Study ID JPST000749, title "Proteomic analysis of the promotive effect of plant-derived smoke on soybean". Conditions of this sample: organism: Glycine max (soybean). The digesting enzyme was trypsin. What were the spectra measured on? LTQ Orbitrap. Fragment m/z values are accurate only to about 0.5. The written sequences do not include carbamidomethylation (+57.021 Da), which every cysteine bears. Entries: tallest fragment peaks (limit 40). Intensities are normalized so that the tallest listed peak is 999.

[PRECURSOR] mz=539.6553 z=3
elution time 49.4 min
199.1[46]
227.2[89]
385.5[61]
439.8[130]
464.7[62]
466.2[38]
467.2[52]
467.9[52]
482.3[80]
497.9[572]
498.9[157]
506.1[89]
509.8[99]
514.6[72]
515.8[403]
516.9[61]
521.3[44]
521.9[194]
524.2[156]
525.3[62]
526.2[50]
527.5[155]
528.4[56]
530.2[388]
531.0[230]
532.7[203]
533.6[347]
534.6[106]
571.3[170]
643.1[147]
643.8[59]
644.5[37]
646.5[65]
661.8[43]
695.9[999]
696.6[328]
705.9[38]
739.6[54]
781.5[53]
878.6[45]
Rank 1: IIVYHLPPIGEPLR [0.99]
Mods: none
Theoretical neutral mass: 1615.9450 Da
Error: -0.6 ppm
Cleavages seen: 6 of 13
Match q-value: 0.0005
Neutral mass: 1615.944 Da
Order taken from the database: Y4-L6, G10-R14
Identified fragments:
- 199.1: a2
- 227.2: b2
- 439.8: y8^2+
- 467.2: b8^2+
- 524.2: b9^2+
- 533.6: precursor-18^3+
- 571.3: y5
- 646.5: y11^2+
- 695.9: y12^2+
- 739.6: b6
- 781.5: y7
- 878.6: y8